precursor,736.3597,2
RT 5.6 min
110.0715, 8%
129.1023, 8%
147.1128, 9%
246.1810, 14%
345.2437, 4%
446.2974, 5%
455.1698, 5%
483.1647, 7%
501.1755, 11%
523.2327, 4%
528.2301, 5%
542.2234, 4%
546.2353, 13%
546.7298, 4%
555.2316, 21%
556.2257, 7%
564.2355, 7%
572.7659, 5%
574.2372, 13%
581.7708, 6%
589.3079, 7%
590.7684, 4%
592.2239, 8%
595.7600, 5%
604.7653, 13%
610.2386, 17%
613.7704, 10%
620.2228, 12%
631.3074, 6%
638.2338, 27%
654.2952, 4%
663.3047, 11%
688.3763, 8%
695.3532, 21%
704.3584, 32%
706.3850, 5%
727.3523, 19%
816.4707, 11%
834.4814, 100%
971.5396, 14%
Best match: EM(+15.99)SHHPPGHTVVK (almost certain)
PTMs: oxidation on M2 | Elemental formula: C63H98N20O19S | Matched intensity: 77% | Backbone bonds with an ion: 6 of 12 | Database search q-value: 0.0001 | Protein match: Sarcoplasmic reticulum histidine-rich calcium-binding protein (HRC, P23327) | Residues: 460-472 | Measured neutral mass: 1470.705 Da
Interpreted peaks:
147.1128	y1
246.1810	y2
446.2974	y4
834.4814	y8
971.5396	y9
501.1755	b4
638.2338	b5
564.2355	b10^2
613.7704	b11^2
663.3047	b12^2
129.1023	y1-H2O
816.4707	y8-H2O
589.3079	y11-H2O^2
483.1647	b4-H2O
574.2372	b5-CH4SO
620.2228	b5-H2O
555.2316	b10-H2O^2
604.7653	b11-H2O^2
654.2952	b12-H2O^2
610.2386	a5
704.3584	parent-CH4SO^2
727.3523	parent-H2O^2
110.0715	imm(H)

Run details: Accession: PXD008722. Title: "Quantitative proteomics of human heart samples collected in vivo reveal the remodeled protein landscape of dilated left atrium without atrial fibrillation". organism=Homo sapiens. Sample details: material: right atrium biopsy; clinical group: mitral valve regurgitation; fraction: 8. The enzyme used for digestion was trypsin. Acquired on Q Exactive with HCD.